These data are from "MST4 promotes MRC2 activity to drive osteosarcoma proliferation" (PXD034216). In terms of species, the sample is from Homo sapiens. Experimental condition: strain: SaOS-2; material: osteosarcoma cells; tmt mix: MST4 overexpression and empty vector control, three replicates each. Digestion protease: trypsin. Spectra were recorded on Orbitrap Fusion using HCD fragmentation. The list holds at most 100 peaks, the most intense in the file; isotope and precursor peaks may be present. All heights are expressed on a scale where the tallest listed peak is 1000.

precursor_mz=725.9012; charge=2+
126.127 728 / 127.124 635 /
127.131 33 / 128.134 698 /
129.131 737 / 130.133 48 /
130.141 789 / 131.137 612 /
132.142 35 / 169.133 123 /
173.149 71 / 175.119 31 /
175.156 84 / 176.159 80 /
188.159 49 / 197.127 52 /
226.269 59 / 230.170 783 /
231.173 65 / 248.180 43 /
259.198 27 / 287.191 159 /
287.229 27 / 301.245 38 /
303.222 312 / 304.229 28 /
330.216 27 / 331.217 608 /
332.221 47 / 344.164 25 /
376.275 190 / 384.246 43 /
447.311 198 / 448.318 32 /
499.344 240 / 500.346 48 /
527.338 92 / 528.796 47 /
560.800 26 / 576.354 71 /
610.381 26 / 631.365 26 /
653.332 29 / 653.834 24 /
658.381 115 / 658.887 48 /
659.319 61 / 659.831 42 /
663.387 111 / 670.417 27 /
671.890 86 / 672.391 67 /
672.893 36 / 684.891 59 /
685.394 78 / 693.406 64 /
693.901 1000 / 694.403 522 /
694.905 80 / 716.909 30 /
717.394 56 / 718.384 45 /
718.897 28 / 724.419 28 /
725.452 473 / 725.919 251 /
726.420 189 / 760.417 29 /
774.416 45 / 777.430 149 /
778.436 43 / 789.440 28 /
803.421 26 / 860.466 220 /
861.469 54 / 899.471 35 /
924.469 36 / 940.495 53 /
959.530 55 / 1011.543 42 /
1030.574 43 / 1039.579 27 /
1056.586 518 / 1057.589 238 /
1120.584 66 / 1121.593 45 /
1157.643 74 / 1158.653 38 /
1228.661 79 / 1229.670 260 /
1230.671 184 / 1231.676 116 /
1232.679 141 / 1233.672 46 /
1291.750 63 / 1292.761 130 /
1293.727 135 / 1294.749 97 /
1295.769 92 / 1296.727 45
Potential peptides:
1. [+229.1629]-TPVM[+15.9949]NSEAK[+229.1629], 0.99
Mods: a TMT 6/10/11-plex tag on the N-terminus, oxidation on M4 and a TMT 6/10/11-plex tag on K9 | Elemental formula: C56[13C]8H109N13[15N]2O20S | Theoretical neutral mass: 1449.7903 Da | Precursor error: -1.7 ppm | Explained intensity: 70% | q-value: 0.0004 | Source protein: WD repeat-containing protein 43 (WDR43, Q15061) | Protein positions: 394-402 | Precursor neutral mass: 1449.788 Da | Stretches of unproven order: P2-V3
Interpreted peaks:
- reporter, 126.127
- reporter, 127.124
- reporter, 127.131
- reporter, 128.134
- reporter, 129.131
- reporter, 130.133
- reporter, 130.141
- reporter, 131.137
- reporter 13C, 132.142
- whole tag, 230.170
- whole tag 13C, 231.173
- a1+, 303.222
- b1+, 331.217
- b1+ 13C, 332.221
- internal PVM[+15.9949], 344.164
- y1+, 376.275
- y2+, 447.311
- y2+ 13C, 448.318
- a3+, 499.344
- a3+ 13C, 500.346
- b3+, 527.338
- y8-CH4SO++, 528.796
- y8++, 560.800
- y3+, 576.354
- y4+, 663.387
- parent-CH4SO++, 693.901
- parent-CH4SO++ 13C, 694.403
- parent-CH4SO++ 13C2, 694.905
- parent-NH3++, 717.394
- b5-CH4SO+, 724.419
- y5+, 777.430
- y5+ 13C, 778.436
- y6-CH4SO+, 860.466
- y6-CH4SO+ 13C, 861.469
- y6+, 924.469
- b7-CH4SO+, 940.495
- y7-CH4SO+, 959.530
- y8-CH4SO+, 1056.586
- y8-CH4SO+ 13C, 1057.589
- y8+, 1120.584
- y8+ 13C, 1121.593